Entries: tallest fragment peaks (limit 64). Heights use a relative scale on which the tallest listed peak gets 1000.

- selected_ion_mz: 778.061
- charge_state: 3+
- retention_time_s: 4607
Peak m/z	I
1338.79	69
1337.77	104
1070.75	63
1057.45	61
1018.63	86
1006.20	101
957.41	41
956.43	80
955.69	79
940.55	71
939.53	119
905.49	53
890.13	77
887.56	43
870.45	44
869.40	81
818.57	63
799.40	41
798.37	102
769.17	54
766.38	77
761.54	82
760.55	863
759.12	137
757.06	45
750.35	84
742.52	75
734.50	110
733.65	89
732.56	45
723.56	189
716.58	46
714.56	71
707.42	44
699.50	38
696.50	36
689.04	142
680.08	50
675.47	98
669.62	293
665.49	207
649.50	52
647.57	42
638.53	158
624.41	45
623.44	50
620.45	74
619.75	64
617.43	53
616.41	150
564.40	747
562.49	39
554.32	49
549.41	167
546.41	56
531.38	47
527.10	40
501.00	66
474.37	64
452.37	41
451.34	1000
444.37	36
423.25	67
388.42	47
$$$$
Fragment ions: b11-H2O++ (723.56), b9++ (638.53), b10++ (689.04), b12-H2O++ (759.12), y8-NH3 (939.53), y6 (798.37), b16++ (1006.20), b7 (1018.63), y7 (869.40), y8 (956.43), b15++ (955.69), b14++ (890.13), y12++ (714.56), y8-NH3 iso1 (940.55), y3 (423.25), b5 (818.57), y9 (1057.45), b6 (905.49), y4 (554.32), b11++ (732.56), y7 iso1 (870.45), b6-H2O (887.56), y8 iso1 (957.41), y6 iso1 (799.40), a3 (562.49)
Proposed sequence: (tmtpro)-AITDLSLQETSADEMTFR (0.90)
Modified residues: a TMTpro tag on the N-terminus
Intensity explained: 28%
Bonds covered: 10 of 17
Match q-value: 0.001
Order not fixed by the main ion series: A1-L5, Q8-E9, D13-E14, F17-R18

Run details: The origin of the sample is Homo sapiens. Sample conditions: material: retina (macular punch inferior to fovea); mixed in multiplex: post-mortem interval 12 h and 18 h, 7 donors; fraction: high pH fraction 21% acetonitrile. The sample was digested using trypsin. The instrument in this experiment was Orbitrap Eclipse; ions were fragmented by CID. Fragment tolerance: 0.5 m/z.